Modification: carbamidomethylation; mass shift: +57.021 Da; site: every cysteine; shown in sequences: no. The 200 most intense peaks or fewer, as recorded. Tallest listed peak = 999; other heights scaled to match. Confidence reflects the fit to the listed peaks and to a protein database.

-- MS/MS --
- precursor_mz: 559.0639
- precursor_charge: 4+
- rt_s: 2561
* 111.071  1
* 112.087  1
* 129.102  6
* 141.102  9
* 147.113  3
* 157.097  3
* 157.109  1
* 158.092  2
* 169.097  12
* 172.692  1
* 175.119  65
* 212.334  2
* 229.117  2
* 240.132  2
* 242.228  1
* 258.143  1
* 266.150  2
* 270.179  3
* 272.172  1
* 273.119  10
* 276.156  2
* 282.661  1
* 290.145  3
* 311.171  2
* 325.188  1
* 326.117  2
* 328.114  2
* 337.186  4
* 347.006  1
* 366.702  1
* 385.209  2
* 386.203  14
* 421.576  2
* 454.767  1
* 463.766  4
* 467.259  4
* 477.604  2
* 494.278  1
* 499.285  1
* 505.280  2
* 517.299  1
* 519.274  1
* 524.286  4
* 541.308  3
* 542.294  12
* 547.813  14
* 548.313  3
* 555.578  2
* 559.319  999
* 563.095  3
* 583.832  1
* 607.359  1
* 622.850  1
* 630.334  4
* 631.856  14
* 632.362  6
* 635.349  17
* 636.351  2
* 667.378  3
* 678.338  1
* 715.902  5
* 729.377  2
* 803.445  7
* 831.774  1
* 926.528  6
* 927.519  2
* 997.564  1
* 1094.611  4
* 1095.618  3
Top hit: [+27.9949]-KPAAAPAPAPAPAPAPAKPKEEK [0.60] / K[+27.9949]PAAAPAPAPAPAPAPAKPKEEK [0.25] / other [0.15]
Source protein: Myosin light chain 1/3, skeletal muscle isoform (Myl1, P05977); Protein positions: 9-31; Species: Mus musculus; Observed mass: 2232.226 Da
Peak identities (first sequence): 129.10 = a1, 147.11 = y1, 157.10 = b1, 240.13 = int PAA, 258.14 = y2-H2O, 266.15 = int PAP, 276.16 = y2, 282.66 = b6^2+, 311.17 = int PAAA, 325.19 = b3, 337.19 = int APAP, 366.70 = b8^2+, 421.58 = y12^3+, 454.77 = y8-H2O^2+, 463.77 = y8^2+, 467.26 = b5, 477.60 = y14^3+, 499.29 = y9^2+, 547.81 = y10^2+, 548.31 = y10^2+ isotope, 607.36 = a7, 622.85 = y12-H2O^2+, 631.86 = y12^2+, 632.36 = y12^2+ isotope, 635.35 = b7, 636.35 = b7 isotope, 667.38 = y13^2+, 715.90 = y14^2+, 803.45 = b9, 926.53 = y8, 997.56 = y9, 1094.61 = y10, 1095.62 = y10 isotope

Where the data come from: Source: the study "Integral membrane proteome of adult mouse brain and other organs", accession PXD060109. Sample source (organism): Mus musculus. Membrane preparations extracted with 100 mM Na2CO3 pH 11, pellets solubilized in ComplexioLyte91, short SDS-PAGE, in-gel tryptic digestion; nanoLC C18 reversed-phase, LTQ Orbitrap XL (also Q Exactive HF-X), label-free quantification. Conditions of this sample: genotype: wild type; material: skeletal muscle; extract: integral membrane fraction (carbonate-extracted); time: adult. The peptides come from proteins digested with trypsin.